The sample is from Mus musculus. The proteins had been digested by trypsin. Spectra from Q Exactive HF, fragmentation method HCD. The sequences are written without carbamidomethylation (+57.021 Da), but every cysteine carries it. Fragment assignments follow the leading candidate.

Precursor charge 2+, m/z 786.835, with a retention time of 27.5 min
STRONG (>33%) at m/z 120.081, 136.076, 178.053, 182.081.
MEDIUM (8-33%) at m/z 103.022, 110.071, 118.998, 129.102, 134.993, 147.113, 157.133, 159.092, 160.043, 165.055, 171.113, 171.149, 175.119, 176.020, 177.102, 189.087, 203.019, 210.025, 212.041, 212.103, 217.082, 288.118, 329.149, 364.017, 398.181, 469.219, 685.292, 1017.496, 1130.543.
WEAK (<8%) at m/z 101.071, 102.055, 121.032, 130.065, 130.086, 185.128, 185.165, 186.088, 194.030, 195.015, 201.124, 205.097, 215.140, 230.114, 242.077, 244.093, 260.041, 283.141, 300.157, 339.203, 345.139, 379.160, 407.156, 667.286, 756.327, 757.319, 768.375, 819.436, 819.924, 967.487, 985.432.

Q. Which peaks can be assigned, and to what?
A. 120.081 F immonium; 182.081 y_1; 136.076 Y immonium; 217.082 b_2; 329.149 y_2; 685.292 b_6; 398.181 PNW internal; 469.219 APNW internal; 288.118 b_3; 159.092 W immonium; 189.087 a_2; 101.071 Q immonium; 756.327 b_7; 283.141 APN internal; 345.139 TQD internal; 102.055 E immonium; 407.156 DSGF internal; 985.432 b_9; 667.286 b_6-H2O

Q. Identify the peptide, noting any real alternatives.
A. SEAPNWATQDSGFY
Confidence: near certain, 99%
Also possible: none found

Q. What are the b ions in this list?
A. b2, b3, b6, b7 and b9.

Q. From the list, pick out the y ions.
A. y1 and y2.